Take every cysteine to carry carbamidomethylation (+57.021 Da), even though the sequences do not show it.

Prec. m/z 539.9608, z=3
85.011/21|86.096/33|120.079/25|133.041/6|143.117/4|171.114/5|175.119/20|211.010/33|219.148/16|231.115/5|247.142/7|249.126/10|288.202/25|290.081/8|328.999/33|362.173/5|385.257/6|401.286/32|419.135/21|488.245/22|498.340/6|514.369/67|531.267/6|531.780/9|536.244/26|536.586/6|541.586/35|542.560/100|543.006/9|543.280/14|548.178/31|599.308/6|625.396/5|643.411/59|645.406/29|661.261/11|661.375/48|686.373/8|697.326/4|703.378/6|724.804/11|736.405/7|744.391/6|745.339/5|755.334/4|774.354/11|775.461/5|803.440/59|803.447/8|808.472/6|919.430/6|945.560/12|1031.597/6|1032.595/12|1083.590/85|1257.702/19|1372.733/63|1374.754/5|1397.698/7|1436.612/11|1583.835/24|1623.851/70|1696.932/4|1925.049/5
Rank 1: FVDPQSGLLPNFKR
Conf.: more likely than not, 80%
Competing matches: FAPNVDEAM(ox)LLLLR - less likely, 10%
Fragment matches (best match):
- L/I immonium, 86.10
- F immonium, 120.08
- y1, 175.12
- a2, 219.15
- b2, 247.14
- b3, 362.17
- y5, 661.38
- y12 2+, 686.37
- y9, 1031.60

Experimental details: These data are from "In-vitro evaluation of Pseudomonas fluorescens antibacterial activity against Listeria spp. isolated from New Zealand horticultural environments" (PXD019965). The sample derives from Pseudomonas fluorescens. The sample: material: cells; medium: BHI broth; time: 24 h growth; extract: whole-cell lysate, tryptic digest. Protease for the digest: trypsin. For these measurements the instrument was TripleTOF 6600.